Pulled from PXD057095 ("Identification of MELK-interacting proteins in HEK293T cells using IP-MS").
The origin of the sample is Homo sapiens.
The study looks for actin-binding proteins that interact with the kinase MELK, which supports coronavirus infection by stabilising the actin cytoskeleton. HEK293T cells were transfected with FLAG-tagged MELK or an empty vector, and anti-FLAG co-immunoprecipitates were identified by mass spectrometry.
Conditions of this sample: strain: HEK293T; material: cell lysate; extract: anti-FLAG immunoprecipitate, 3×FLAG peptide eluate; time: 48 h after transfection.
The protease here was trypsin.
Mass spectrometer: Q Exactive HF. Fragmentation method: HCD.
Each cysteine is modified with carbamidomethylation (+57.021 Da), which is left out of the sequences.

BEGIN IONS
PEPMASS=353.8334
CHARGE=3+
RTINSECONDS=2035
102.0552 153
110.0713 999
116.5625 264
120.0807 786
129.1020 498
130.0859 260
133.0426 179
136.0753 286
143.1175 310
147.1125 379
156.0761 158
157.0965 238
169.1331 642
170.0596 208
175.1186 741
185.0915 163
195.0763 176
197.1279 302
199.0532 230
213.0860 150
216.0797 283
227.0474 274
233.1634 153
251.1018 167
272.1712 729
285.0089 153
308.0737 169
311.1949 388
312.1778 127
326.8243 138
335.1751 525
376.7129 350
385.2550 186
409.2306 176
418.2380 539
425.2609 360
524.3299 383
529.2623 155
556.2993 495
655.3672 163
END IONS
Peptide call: CM(ox)PVFHPR (confidence 99%)
Calculated monoisotopic mass: 1058.4790 Da; Backbone bonds with an ion: 6 of 7; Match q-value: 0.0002; From protein: Protein arginine N-methyltransferase 5 (PRMT5, O14744); Residues: 42-49; Measured neutral mass: 1058.478 Da; Order not fixed by the main ion series: C1-M2
Identified fragments:
110.0713: imm. H
120.0807: imm. F
133.0426: a1
175.1186: y1
272.1712: y2
308.0737: b2
376.7129: y6^2
409.2306: y3
556.2993: y4
655.3672: y5